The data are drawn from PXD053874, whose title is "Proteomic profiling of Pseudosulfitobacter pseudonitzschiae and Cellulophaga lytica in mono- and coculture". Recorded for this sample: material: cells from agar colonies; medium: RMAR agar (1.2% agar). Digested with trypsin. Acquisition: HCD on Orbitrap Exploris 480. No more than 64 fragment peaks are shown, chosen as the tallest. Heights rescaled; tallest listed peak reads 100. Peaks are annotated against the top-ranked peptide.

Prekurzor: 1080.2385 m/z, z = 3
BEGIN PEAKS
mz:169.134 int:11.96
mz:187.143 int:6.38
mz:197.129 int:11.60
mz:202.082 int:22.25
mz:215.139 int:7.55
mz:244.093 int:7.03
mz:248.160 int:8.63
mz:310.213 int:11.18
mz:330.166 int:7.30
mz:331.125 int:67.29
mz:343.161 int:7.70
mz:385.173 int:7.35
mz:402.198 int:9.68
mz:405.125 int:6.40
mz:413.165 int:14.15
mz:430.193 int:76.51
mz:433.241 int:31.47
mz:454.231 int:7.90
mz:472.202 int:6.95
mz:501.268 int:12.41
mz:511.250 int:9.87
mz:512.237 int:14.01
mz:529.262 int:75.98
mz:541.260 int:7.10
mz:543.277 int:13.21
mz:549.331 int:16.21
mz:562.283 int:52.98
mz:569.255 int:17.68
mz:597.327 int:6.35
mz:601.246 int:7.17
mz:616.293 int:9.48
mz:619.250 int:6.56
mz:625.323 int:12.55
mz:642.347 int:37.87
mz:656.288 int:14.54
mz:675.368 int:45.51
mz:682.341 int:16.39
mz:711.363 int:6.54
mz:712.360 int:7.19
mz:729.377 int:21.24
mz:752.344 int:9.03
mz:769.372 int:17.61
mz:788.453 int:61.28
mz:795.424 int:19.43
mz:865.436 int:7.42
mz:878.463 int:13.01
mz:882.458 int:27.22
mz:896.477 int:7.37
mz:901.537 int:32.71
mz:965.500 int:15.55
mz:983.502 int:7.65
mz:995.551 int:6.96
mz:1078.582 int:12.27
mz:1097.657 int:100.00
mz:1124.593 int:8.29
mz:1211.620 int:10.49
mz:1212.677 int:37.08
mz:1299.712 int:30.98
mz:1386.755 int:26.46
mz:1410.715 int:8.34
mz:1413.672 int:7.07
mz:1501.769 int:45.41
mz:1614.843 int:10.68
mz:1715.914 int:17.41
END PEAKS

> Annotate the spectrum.
- y10, 1097.66
- b4, 430.19
- b5, 529.26
- b3, 331.13
- y7, 788.45
- y5, 562.28
- y6, 675.37
- y14, 1501.77
- b6, 642.35
- y11, 1212.68
- y8, 901.54
- y4, 433.24
- y12, 1299.71
- y13, 1386.76
- b2, 202.08
- b7, 729.38
- PLNED internal, 569.26
- y16, 1715.91
- PLNEDL internal, 682.34
- y10^2+, 549.33
- b4-NH3, 413.17
- b5-NH3, 512.24
- b6-NH3, 625.32
- a5, 501.27
- PV-CO internal, 169.13
- PV internal, 197.13
- PVI internal, 310.21
- b5-H2O, 511.25
- a4, 402.20
- y2, 248.16
- b13, 1410.72
- PLNE internal, 454.23
- NEV internal, 343.16
- IT internal, 215.14
- TLD internal, 330.17
- NE internal, 244.09
- LNED internal, 472.20
- b7-H2O, 711.36
- DSSD internal, 405.13
- IT-CO internal, 187.14

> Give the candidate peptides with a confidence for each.
SNEVVISPLNEDLITLDSSDPVILIEGQTK
How sure: 99%